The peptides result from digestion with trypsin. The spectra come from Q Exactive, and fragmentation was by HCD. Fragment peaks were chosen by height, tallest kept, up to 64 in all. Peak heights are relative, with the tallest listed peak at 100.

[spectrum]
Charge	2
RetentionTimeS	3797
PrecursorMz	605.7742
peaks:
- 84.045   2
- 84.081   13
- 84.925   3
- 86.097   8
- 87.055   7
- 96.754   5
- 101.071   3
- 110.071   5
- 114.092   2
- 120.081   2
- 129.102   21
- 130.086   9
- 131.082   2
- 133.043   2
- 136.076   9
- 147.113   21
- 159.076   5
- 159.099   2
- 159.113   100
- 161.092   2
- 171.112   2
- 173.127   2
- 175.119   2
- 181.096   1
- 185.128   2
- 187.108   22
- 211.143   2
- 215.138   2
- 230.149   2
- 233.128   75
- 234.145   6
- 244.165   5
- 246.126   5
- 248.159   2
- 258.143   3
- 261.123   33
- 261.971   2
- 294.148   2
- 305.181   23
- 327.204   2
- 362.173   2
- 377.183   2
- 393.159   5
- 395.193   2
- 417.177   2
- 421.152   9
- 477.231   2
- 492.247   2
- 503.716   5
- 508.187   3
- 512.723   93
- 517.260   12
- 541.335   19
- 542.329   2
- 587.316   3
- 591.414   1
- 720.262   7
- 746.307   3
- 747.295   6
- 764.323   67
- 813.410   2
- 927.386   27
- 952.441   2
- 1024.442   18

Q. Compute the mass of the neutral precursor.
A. 1209.534 Da, calculated as (m/z − 1.00728) × 2.

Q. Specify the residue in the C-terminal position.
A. It is lysine (K).

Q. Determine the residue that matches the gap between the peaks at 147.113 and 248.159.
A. The peaks are 101.046 apart, matching threonine (T) with residue mass 101.048.

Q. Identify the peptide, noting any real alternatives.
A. SVPYC[Carbamidomethyl]SPDGTK 99%

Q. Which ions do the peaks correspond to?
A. {"a(2)": 159.113, "y(9)²⁺": 512.723, "int PY-CO": 233.128, "y(7)": 764.323, "int PY": 261.123, "y(8)": 927.386, "y(3)": 305.181, "b(2)": 187.108, "y(1)-H2O": 129.102, "y(1)": 147.113, "y(9)": 1024.442, "K-NH3 immonium": 84.081, "y(5)": 517.260, "y(1)-NH3": 130.086, "Y immonium": 136.076, "int PYC[Carbamidomethyl]": 421.152, "int PYC[Carbamidomethyl]SPD": 720.262, "y(7)-NH3": 747.295, "y(9)-H2O²⁺": 503.716, "int GT": 159.076, "y(7)-H2O": 746.307, "int PYC[Carbamidomethyl]S": 508.187, "C(cam) immonium": 133.043, "y(2)-H2O": 230.149, "y(2)": 248.159, "int GT-CO": 131.082}

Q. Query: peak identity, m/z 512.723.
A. The peak at m/z 512.723 comes from y(9)²⁺, that is, the last 9 residues (PYCSPDGTK), charge 2+.

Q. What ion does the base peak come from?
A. The ion a(2) accounts for m/z 159.113: the first 2 residues (SV), charge 1+, minus CO.

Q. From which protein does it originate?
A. FZ domain-containing protein (TRIADDRAFT_58365, B3S1W7, Trichoplax adhaerens), residues 197 to 207.

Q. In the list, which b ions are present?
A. b2.